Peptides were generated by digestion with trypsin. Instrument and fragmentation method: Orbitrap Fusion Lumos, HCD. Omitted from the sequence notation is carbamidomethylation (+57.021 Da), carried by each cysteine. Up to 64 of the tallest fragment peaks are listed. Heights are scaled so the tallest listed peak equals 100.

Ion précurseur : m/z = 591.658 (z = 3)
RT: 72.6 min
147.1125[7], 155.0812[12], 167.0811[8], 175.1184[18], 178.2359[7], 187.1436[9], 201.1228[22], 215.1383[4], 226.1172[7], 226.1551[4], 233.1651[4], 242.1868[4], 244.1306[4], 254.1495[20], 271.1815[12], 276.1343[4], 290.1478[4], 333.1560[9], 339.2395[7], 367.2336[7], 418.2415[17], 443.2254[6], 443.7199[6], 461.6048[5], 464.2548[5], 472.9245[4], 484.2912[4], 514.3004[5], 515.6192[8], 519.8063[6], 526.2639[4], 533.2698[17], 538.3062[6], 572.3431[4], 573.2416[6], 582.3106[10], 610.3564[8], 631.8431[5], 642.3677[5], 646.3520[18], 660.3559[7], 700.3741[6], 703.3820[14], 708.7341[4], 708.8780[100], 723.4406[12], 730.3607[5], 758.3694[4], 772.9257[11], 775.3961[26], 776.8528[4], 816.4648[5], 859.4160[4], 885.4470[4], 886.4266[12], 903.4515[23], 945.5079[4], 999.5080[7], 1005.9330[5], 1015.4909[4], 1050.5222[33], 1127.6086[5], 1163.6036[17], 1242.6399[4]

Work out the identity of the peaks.
175.1184,y1
290.1478,y2
418.2415,y3
533.2698,y4
646.3520,y5
775.3961,y6
903.4515,y7
1050.5222,y8
1163.6036,y9
582.3106,y9++
631.8431,y10++
660.3559,y11++
708.8780,y12++
472.9245,y12+++
772.9257,y13++
515.6192,y13+++
610.3564,b6
723.4406,b7
1127.6086,b10
758.3694,y6-NH3
885.4470,y7-H2O
886.4266,y7-NH3
443.2254,y7-H2O++
443.7199,y7-NH3++
201.1228,a2
155.0812,internal PG
226.1551,internal KP
242.1868,internal LK
244.1306,internal DK
254.1495,internal PGV
276.1343,internal FQ
339.2395,internal LKP
367.2336,internal PGVL
514.3004,internal PGVLF

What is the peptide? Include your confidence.
DLKPGVLFQELDKDR
Confidence in the match: 0.99